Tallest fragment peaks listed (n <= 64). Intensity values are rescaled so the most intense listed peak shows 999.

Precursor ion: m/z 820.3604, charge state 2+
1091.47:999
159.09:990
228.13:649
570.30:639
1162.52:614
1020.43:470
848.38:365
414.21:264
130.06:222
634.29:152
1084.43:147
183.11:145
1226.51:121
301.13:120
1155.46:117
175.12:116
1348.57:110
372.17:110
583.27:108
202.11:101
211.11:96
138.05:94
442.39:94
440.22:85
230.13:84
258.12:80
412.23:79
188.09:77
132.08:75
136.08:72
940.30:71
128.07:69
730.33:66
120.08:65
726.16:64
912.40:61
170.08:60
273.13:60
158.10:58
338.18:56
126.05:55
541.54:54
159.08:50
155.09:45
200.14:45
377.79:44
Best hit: LNWAAGDYDGTGPM(+15.99)R, probability 0.99
Mods: oxidation on M14 | Calculated monoisotopic mass: 1638.7097 Da | Error: -2.1 ppm | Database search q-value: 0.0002 | Source protein: Uncharacterized protein (HMPREF9195_02279, A0AA87TE37) | Residues: 276-290 | Precursor neutral mass: 1638.706 Da | Order not shown by the fragments: L1-N2, G6-D9, G10-M14
Fragment annotation:
ion	m/z
y11-CH4SO	1091.47
imm W	159.09
b2	228.13
y6-CH4SO	570.30
y10-CH4SO	1020.43
y8-CH4SO	848.38
b3	414.21
y6	634.29
y10	1084.43
y12	1226.51
y11	1155.46
y1	175.12
int(NWA)	372.17
b2-NH3	211.11
y4-CH4SO	412.23
imm Y	136.08
a2	200.14

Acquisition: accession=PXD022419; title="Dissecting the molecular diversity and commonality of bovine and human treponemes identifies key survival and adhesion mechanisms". Proteolysis was carried out with trypsin. Source instrument: Q Exactive.